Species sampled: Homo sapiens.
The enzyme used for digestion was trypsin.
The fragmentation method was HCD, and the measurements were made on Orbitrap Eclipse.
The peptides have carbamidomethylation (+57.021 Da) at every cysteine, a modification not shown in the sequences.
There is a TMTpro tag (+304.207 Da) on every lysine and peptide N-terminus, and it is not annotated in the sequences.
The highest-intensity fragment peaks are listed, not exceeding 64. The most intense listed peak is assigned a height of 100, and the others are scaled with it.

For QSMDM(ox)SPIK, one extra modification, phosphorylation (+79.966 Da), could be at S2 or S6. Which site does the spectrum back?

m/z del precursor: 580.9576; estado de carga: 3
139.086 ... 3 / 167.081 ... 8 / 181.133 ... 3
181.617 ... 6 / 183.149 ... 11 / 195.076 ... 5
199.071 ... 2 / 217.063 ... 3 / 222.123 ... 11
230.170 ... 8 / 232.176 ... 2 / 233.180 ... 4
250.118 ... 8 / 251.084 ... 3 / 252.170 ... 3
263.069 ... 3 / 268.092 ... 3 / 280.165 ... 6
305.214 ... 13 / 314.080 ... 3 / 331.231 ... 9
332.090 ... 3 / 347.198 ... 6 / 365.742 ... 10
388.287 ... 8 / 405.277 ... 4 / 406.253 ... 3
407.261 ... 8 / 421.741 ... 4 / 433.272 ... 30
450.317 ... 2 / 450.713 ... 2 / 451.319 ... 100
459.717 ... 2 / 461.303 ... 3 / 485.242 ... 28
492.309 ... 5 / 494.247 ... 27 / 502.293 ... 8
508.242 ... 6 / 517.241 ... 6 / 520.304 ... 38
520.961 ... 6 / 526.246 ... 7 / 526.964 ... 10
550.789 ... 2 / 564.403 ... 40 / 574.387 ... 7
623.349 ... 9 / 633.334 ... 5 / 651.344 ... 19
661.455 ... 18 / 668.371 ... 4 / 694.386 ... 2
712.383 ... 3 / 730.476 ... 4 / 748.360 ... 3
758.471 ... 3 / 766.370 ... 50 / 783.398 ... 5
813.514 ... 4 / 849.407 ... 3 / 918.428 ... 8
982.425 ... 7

Ion(s) b2 at 520.304, b3 at 651.344 and b4 at 766.370: match for S6, no match for S2. The modified residue is S6: QSMDM(ox)S(ph)PIK.

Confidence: 99%
Fragment assignments:
451.319	y1
564.403	y2
661.455	y3
331.231	y3(2+)
433.272	b1
520.304	b2
651.344	b3
766.370	b4
730.476	y4-98
365.742	y4-98(2+)
502.293	b2-18
633.334	b3-18
748.360	b4-18
849.407	b5-64
982.425	b6-98
405.277	a1
492.309	a2
623.349	a3
263.069	int DM(ox)
305.214	cleaved tag